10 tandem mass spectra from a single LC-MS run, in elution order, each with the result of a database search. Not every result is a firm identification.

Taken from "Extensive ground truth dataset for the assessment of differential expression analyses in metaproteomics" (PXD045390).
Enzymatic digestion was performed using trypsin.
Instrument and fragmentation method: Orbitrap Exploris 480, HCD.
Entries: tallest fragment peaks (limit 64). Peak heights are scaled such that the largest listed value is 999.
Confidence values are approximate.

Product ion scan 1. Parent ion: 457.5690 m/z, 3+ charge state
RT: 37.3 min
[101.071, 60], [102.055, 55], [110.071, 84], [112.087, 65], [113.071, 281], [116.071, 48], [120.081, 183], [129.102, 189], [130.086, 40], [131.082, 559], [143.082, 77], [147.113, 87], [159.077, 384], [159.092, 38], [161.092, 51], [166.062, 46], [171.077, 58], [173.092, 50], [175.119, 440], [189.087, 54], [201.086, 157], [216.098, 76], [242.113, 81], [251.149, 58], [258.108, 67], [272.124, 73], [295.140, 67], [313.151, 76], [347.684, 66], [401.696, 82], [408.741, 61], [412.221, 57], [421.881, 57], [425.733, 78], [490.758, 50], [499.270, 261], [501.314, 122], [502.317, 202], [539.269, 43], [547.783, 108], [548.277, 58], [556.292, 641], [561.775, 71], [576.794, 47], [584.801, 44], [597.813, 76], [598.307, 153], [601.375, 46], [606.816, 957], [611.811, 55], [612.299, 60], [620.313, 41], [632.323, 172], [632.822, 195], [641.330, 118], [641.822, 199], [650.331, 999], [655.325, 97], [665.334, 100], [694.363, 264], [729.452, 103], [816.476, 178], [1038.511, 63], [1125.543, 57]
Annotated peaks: no assignments
Likeliest peptide: unknown

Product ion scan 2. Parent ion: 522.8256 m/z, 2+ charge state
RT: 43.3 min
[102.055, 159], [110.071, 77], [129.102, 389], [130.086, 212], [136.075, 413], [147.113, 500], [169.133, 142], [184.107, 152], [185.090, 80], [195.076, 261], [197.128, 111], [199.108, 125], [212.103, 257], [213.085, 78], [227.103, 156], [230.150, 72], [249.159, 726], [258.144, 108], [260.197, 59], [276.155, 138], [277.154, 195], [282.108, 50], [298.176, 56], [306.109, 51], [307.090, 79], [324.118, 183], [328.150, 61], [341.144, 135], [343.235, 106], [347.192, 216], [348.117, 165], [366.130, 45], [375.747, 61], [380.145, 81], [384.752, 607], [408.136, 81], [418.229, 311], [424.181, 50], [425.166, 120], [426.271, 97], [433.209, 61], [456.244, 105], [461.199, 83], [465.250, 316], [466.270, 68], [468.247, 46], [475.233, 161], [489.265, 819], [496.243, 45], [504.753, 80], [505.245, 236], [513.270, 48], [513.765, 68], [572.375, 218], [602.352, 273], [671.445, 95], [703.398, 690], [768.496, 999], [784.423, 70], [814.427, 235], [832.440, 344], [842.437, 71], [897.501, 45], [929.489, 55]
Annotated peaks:
- y1, 147.113
- y3, 343.235
- y5, 572.375
- y6, 671.445
- y7, 768.496
- y7 2+, 384.752
- b2, 277.154
- y1-H2O, 129.102
- y1-NH3, 130.086
- y7-H2O 2+, 375.747
- a2, 249.159
- internal PVT, 298.176
- internal PVTK, 426.271
- imm(Y), 136.075
Likeliest peptide: IYPVTKPVK
Confidence in the match: 0.85
Calculated mass: 1043.6379 Da; Cleavages seen: 5 of 8
Probable second peptide in the scan: NPETLAAAEK/2 at m/z 522.27, with b2 212.103, y2 276.155, b3 341.144, y3 347.192, y4 418.229, y5 489.265, y6 602.352, y7 703.398, y8 832.440, y9 929.489

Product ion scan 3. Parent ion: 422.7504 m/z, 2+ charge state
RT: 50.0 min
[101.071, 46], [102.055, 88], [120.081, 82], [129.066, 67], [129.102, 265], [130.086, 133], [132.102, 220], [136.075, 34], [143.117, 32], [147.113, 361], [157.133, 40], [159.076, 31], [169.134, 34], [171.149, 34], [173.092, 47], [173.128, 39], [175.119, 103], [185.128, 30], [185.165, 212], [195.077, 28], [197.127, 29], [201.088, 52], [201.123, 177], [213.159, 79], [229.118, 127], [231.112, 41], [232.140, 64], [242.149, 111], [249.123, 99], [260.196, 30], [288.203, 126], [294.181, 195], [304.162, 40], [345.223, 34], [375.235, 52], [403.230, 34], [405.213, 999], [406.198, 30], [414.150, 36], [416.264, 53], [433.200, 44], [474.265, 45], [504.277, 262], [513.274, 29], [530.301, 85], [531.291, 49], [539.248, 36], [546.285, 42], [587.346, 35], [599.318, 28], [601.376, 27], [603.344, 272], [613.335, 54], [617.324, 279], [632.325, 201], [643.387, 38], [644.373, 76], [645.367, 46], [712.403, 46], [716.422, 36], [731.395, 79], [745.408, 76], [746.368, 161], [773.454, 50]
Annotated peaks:
- y1, 175.119
- y3, 375.235
- y4, 504.277
- y5, 603.344
- y6, 716.422
- y7, 773.454
- b2, 129.066
- b3, 242.149
- a2, 101.071
- imm(E), 102.055
Likeliest peptide: AGLVETVR
Confidence in the match: 0.90
Calculated mass: 843.4814 Da; Cleavages seen: 6 of 7

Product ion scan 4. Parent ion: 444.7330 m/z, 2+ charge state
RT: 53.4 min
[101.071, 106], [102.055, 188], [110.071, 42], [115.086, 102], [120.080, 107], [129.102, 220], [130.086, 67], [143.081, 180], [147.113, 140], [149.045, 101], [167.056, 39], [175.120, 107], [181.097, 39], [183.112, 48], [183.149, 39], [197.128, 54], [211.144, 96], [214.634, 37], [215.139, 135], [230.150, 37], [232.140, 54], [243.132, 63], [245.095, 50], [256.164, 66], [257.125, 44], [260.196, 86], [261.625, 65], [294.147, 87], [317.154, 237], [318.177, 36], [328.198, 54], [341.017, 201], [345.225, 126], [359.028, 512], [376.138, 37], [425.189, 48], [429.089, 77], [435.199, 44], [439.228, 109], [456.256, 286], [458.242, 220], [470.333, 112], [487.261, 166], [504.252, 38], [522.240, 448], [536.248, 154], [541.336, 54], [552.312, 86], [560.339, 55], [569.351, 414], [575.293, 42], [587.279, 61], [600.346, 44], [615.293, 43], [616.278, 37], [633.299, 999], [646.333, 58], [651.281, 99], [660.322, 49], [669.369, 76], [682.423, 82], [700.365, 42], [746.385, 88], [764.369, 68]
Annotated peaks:
- y1, 175.120
- y3, 435.199
- y4, 536.248
- y5, 633.299
- y5 2+, 317.154
- y6, 746.385
- b2, 143.081
- b3, 256.164
- y5-H2O, 615.293
- y5-NH3, 616.278
- a2, 115.086
- imm(E), 102.055
Likeliest peptide: AALPTMER
Confidence in the match: 0.80
Probable second peptide in the scan: KAGAQLLEPMM(+15.99)K/3 at m/z 444.90, with y1 147.113, y2 294.147, b4 328.198, y3 425.189, b5 456.256, y4 522.240, y5 651.281, b7 682.423, y6 764.369

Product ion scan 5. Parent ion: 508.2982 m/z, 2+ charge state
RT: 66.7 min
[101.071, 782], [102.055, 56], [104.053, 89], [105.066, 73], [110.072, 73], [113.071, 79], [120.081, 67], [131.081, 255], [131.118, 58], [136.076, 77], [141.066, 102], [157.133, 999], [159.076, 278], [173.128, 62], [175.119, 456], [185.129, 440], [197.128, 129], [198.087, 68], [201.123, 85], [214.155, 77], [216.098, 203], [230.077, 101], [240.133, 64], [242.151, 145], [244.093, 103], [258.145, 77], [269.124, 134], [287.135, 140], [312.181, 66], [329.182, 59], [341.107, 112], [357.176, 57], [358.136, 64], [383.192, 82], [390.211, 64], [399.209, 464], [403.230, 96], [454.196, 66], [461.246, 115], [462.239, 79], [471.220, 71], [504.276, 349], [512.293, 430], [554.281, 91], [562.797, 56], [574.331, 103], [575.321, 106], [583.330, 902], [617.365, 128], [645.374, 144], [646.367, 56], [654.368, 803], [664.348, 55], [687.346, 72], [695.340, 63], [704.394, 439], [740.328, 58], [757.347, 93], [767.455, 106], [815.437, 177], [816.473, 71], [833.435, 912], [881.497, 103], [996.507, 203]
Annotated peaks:
- y1, 175.119
- y4, 390.211
- y5, 461.246
- y6, 574.331
- y7, 645.374
- b2, 201.123
- b3, 258.145
- b3-H2O, 240.133
- a2, 173.128
Likeliest peptide: LSGLALAASGR
Confidence in the match: 0.90
Calculated mass: 1014.5822 Da; Cleavages seen: 7 of 10
Probable second peptide in the scan: ASQLQDNLAALSHR/3 at m/z 508.60, with b2 159.076, b3 287.135, y2 312.181, y3 399.209, y4 512.293, y5 583.330, y6 654.368, b7 757.347, y7 767.455, y8 881.497

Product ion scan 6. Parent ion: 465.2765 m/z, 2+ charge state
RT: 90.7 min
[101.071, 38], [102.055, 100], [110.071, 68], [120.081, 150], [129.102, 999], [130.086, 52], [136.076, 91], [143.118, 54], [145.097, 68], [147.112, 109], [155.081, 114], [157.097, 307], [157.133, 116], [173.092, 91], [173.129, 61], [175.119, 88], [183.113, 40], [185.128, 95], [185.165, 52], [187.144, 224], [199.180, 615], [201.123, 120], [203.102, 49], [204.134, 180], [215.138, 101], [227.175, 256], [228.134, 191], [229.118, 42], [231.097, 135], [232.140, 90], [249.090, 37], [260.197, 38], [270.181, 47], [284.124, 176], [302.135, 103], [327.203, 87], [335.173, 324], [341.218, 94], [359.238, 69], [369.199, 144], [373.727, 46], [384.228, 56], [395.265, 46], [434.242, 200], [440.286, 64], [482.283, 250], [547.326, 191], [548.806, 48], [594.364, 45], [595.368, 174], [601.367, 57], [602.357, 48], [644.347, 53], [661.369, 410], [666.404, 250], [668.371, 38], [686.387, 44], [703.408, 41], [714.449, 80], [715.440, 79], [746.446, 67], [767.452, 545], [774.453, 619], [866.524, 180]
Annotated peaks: no assignments
Likeliest peptide: no confident match
Some peaks fit a peptide that may have been co-isolated: ILATEVTAILHGR/3 at m/z 465.28, with y1 175.119, b2 227.175, y2 232.140, y3 369.199, y4 482.283, y5 595.368, y6 666.404, y7 767.452, y8 866.524

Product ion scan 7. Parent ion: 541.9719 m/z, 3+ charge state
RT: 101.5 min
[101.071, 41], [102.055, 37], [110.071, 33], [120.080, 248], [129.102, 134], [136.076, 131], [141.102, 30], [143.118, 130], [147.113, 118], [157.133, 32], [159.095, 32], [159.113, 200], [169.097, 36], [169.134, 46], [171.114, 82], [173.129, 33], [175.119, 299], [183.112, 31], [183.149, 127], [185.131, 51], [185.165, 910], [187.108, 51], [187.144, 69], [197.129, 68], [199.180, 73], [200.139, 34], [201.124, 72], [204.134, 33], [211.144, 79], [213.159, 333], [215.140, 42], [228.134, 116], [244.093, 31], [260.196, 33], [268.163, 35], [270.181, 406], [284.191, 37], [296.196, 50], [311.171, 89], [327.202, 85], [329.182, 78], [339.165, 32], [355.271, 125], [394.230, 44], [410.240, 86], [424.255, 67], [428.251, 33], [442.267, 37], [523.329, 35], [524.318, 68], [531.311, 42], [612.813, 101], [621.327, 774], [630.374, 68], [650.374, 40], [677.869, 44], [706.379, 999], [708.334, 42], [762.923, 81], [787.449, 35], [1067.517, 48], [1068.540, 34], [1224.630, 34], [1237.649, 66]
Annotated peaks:
- y1, 175.119
- y6, 787.449
- y10 2+, 621.327
- y11 2+, 677.869
- y12 2+, 706.379
- y13 2+, 762.923
- b2, 213.159
- b3, 270.181
- y10-NH3, 1224.630
- y10-NH3 2+, 612.813
- a2, 185.165
- internal IG-CO, 143.118
- internal IG, 171.114
- internal LP-CO, 183.149
- internal LP, 211.144
- internal GLP, 268.163
- imm(E), 102.055
Likeliest peptide: VIGLPLEDLERVDR
Confidence in the match: 0.90
Calculated mass: 1622.8992 Da; Cleavages seen: 6 of 13

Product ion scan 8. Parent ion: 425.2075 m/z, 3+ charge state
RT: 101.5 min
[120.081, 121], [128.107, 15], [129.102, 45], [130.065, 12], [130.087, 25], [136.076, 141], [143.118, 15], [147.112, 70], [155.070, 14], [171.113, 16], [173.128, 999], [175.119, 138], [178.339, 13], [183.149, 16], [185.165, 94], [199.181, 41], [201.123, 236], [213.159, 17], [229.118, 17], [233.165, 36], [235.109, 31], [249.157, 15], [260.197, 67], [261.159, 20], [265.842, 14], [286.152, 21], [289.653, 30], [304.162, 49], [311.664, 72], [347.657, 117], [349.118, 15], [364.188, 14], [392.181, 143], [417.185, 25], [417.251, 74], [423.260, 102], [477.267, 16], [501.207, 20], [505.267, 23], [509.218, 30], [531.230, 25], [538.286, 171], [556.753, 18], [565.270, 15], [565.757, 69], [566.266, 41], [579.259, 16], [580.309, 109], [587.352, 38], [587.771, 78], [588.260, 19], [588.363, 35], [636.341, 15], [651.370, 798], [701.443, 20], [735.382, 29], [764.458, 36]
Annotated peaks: no assignments
Likeliest peptide: unknown

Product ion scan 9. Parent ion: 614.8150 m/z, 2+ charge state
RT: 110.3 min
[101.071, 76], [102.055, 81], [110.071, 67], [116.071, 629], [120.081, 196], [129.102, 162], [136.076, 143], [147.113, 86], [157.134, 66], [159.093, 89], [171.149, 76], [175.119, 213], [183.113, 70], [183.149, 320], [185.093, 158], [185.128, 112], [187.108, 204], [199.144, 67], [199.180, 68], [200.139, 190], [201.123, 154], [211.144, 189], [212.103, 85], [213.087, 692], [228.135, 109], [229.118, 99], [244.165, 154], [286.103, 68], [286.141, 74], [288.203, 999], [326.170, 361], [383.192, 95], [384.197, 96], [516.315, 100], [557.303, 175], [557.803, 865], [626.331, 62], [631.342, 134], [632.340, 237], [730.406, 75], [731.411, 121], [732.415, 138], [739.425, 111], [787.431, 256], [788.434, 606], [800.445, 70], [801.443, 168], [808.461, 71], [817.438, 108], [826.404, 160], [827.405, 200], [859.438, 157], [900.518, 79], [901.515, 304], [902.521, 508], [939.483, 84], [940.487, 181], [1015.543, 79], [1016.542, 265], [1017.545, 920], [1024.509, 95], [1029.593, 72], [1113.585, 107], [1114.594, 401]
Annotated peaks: no assignments
Likeliest peptide: no peptide assigned
Some peaks fit a peptide that may have been co-isolated: IPDLGVDLDIR/2 at m/z 613.34, with y1 175.119, b2 211.144, y2 288.203, b3 326.170, y4 516.315, y5 631.342, y6 730.406, y7 787.431, y8 900.518, y9 1015.543

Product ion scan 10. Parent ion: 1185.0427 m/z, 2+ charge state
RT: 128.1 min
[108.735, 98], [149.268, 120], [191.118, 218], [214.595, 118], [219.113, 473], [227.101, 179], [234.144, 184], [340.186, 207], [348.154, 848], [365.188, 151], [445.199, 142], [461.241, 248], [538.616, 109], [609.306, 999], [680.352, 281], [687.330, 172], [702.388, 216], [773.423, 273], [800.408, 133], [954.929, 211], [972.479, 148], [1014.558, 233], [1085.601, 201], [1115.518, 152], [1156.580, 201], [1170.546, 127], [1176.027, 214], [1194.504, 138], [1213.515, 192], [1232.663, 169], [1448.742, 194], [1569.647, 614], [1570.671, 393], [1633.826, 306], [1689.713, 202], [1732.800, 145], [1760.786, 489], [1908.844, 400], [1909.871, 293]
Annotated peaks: no assignments
Likeliest peptide: unassigned
Some peaks fit a peptide that may have been co-isolated: DGATYNINADTFAGAIAGALNATR/2 at m/z 1184.58, with y7 702.388, y8 773.423, y12 1085.601, y15 1448.742, y17 1633.826